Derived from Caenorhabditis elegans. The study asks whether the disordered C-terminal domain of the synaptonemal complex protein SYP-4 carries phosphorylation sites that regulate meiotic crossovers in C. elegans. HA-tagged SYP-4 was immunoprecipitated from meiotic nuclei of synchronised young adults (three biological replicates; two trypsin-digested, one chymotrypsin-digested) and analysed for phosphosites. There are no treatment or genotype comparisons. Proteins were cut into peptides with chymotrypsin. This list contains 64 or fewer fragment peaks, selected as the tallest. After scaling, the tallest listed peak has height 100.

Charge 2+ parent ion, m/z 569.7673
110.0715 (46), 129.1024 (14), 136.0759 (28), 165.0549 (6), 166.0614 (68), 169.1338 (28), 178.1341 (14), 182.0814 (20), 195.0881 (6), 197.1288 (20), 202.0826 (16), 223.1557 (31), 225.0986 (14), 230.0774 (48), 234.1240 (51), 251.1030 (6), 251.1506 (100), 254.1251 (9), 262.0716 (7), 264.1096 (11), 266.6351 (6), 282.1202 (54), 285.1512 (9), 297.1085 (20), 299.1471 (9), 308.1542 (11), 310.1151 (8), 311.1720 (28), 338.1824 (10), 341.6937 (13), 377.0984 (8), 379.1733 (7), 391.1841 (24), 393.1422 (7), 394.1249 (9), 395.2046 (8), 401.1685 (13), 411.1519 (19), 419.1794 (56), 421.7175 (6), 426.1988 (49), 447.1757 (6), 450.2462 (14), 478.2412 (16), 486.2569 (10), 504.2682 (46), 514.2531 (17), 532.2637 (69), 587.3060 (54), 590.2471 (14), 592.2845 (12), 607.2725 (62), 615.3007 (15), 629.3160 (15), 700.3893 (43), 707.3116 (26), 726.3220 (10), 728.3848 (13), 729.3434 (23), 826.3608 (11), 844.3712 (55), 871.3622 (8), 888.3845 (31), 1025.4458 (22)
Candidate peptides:
#1 IHSGHPVNDY, probability 0.99
Modifications: none
Theoretical neutral mass: 1137.5203 Da
Explained intensity: 57%
Bond coverage: 9 of 9
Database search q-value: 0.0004
Cleavage: one end was not made by the enzyme
Order not shown by the fragments: none
Fragment matches: 110.0715: imm. H, 136.0759: imm. Y, 182.0814: y1, 223.1557: a2, 251.1506: b2, 264.1096: internal HSG-H2O, 266.6351: b5^2, 282.1202: internal HSG, 297.1085: y2, 311.1720: internal PVN, 338.1824: b3, 379.1733: internal SGHP, 393.1422: y3-H2O, 394.1249: y3-NH3, 395.2046: b4, 411.1519: y3, 419.1794: internal HSGH, 421.7175: b8^2, 426.1988: internal PVND, 504.2682: a5, 514.2531: b5-H2O, 532.2637: b5, 590.2471: y5-NH3, 607.2725: y5, 629.3160: b6, 700.3893: a7, 726.3220: y6-H2O, 728.3848: b7, 871.3622: y8-NH3, 888.3845: y8, 1025.4458: y9